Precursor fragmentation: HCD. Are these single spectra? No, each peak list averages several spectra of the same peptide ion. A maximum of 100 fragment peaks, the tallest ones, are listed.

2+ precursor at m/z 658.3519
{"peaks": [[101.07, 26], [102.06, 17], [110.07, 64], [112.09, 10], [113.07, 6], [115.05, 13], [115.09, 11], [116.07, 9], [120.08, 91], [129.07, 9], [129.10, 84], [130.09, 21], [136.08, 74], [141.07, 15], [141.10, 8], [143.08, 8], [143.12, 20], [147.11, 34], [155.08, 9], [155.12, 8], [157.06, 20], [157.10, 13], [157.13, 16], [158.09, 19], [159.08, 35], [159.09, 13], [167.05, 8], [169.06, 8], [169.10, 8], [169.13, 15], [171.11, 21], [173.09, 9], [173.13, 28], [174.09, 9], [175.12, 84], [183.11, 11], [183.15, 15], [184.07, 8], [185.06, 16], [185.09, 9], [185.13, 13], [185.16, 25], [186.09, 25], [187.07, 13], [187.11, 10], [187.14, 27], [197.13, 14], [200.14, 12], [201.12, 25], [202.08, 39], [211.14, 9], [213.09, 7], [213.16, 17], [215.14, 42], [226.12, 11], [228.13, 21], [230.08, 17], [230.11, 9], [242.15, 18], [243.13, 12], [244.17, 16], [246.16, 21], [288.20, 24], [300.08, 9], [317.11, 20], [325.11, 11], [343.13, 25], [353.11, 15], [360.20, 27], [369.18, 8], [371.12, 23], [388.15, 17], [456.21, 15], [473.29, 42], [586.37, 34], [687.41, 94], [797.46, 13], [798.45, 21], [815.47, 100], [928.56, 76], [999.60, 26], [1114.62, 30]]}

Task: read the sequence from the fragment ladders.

The precursor has m/z 658.3519 and charge 2+, which gives a neutral mass of 1314.689 Da.

Start at 19.018 (water plus a proton) and follow the y series from the C-terminus:
y1 175.12: +156.10 = R
y2 246.16: +71.04 = A
y3 360.20: +114.04 = N
y4 473.29: +113.09 = L/I
y5 586.37: +113.08 = L/I
y6 687.41: +101.04 = T
y7 815.47: +128.06 = Q
y8 928.56: +113.09 = L/I
y9 999.60: +71.04 = A
y10 1114.62: +115.02 = tentatively D
Step from the final y ion to the whole peptide (MH+): 201.08 = a gap, perhaps N + S

b ladder (N-terminus first), start = proton (1.007):
b2 202.08: +201.07 = a gap, perhaps N + S
b3 317.11: +115.03 = tentatively D
b4 388.15: +71.04 = A

Reading, N- to C-terminus: [201.07][115.03]ALQTLLNAR (unresolved stretches are given as masses). Mass does not tell L from I, so L stands for either.

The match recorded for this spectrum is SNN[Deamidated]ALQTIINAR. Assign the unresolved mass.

SN accounts for the 201.07 gap (calc. 201.075).
N[Deamidated] accounts for the 115.03 gap (calc. 115.027).
The peptide's calculated mass is 1314.689 Da.

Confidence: 99%
Labelled peaks:
101.07 → Q immonium
112.09 → R-NH3 immonium
158.09 → y1-NH3+
174.09 → a2+
175.12 → y1+
184.07 → b2-H2O+
185.06 → b2-NH3+
202.08 → b2+
246.16 → y2+
300.08 → b3-NH3+
317.11 → b3+
360.20 → y3+
371.12 → b4-NH3+
388.15 → b4+
473.29 → y4+
586.37 → y5+
687.41 → y6+
797.46 → y7-H2O+
798.45 → y7-NH3+
815.47 → y7+
928.56 → y8+
999.60 → y9+
1114.62 → y10+